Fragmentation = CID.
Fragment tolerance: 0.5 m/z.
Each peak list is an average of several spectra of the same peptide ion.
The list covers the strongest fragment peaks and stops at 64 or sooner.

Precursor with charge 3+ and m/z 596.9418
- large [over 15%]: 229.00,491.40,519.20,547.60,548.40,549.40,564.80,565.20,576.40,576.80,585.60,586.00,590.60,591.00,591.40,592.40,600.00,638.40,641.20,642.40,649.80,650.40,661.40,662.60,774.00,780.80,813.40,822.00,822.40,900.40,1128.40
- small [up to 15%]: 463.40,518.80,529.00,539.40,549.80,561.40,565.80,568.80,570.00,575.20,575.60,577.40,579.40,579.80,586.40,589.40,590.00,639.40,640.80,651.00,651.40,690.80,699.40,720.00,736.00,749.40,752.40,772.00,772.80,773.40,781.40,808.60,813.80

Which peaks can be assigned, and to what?
548.40 (y5); 661.40 (y6); 808.60 (y7); 519.20 (y9^2); 576.40 (y10^2); 649.80 (y11^2); 699.40 (y12^2); 780.80 (y13^2); 229.00 (b2); 638.40 (b5); 752.40 (b6); 1128.40 (b9); 564.80 (b9^2); 822.00 (b14^2); 720.00 (b12-H2O^2); 491.40 (b4 or b8^2); 591.40 (parent-H2O^3); 549.40 (y5 M+1); 639.40 (b5 M+1); 662.60 (y6 M+1)

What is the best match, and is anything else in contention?
  VEYVFNDNM[+15.9949]ISQGEK | 0.99

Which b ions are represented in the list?
b2, b5, b6, b9 and b14.

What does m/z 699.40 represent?
Identity of m/z 699.40: y12^2 - the last 12 residues (VFNDNMISQGEK), charge 2+.

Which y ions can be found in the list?
y5, y6, y7, y9, y10, y11, y12 and y13.